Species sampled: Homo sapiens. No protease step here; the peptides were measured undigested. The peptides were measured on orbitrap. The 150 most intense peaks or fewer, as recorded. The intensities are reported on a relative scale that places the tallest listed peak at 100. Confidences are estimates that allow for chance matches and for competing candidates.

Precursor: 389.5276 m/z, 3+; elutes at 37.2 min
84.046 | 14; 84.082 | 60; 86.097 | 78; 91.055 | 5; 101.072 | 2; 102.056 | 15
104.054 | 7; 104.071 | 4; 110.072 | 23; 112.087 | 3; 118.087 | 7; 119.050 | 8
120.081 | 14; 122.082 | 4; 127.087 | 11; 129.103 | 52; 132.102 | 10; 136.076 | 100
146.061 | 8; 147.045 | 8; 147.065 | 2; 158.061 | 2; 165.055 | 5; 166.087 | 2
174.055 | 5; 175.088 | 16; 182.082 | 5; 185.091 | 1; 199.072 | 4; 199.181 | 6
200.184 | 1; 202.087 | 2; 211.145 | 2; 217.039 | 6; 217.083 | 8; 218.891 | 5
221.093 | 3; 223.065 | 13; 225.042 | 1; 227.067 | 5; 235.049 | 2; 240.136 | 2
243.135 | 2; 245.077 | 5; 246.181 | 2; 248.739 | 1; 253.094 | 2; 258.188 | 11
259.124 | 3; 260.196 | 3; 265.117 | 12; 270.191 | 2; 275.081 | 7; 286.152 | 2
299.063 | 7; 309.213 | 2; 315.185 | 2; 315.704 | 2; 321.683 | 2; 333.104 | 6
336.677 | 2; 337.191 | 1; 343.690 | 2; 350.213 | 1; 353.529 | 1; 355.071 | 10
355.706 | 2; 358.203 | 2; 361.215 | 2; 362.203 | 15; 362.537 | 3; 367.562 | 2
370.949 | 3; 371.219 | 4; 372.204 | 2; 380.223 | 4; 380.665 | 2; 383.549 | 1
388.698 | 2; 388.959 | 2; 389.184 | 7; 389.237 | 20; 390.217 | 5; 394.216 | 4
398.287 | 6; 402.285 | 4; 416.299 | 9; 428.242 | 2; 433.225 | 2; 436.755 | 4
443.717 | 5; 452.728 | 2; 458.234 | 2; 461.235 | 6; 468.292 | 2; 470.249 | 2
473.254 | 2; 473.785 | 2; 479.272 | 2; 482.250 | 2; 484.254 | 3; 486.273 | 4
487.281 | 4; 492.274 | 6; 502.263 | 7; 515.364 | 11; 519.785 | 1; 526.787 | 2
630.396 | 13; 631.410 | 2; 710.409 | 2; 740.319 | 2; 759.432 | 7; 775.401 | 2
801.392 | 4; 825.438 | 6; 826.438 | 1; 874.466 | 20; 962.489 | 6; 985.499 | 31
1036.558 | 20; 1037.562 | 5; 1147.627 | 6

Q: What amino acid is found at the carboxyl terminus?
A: The residue is valine (V).

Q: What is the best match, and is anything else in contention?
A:
#1 YEDEDLRKV	very strong, 99%

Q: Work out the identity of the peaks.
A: imm(Y) 136.076, imm(L/I) 86.097, imm(K-NH3) 84.082, y8-H2O 985.499, y7 874.466, imm(E) 102.056, imm(E-H2O) 84.046, y5 630.396, a2 265.117, y4(2+) 258.188, y4 515.364, y6 759.432, y8(2+) 502.263, y1 118.087, internal LRK 398.287, y6(2+) 380.223, y6-H2O(2+) 371.219, y3 402.285, imm(R-NH3) 112.087, y2 246.181, y5(2+) 315.704